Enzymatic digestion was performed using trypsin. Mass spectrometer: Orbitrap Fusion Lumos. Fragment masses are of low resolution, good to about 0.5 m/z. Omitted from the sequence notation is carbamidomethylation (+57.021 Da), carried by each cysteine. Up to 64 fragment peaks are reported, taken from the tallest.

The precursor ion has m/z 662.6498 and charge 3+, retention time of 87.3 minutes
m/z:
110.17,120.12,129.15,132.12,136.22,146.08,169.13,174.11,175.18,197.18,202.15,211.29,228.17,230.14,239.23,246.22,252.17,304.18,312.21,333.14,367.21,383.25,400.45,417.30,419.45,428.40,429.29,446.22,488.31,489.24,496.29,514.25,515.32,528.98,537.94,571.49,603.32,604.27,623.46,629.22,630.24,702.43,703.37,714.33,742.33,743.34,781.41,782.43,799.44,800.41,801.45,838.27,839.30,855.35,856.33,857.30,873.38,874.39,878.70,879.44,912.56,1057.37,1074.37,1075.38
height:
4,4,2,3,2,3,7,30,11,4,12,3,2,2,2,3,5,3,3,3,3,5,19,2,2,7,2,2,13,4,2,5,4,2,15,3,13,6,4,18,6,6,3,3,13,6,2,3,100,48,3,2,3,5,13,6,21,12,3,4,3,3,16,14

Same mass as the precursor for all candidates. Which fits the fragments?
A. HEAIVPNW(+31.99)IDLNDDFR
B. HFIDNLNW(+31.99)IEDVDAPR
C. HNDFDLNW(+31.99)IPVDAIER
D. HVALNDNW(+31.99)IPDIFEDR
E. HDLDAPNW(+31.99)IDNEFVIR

Option: C; peptide: HNDFDLNW(+31.99)IPVDAIER. The counts of b and y ions that match are 3 for A, 4 for B, 18 for C, 4 for D and 2 for E.

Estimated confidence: strong
Labelled peaks:
304.18 → y2
417.30 → y3
488.31 → y4
603.32 → y5
702.43 → y6
799.44 → y7
400.45 → y7++
912.56 → y8
252.17 → b2
367.21 → b3
514.25 → b4
629.22 → b5
742.33 → b6
856.33 → b7
1074.37 → b8
537.94 → b8++
781.41 → y7-H2O
782.43 → y7-NH3
496.29 → b4-H2O
839.30 → b7-NH3
1057.37 → b8-NH3
714.33 → a6
120.12 → immonium F
489.24 → y4 iso1
604.27 → y5 iso1
630.24 → b5 iso1
703.37 → y6 iso1
743.34 → b6 iso1
800.41 → y7 iso1
857.30 → b7 iso1
1075.38 → b8 iso1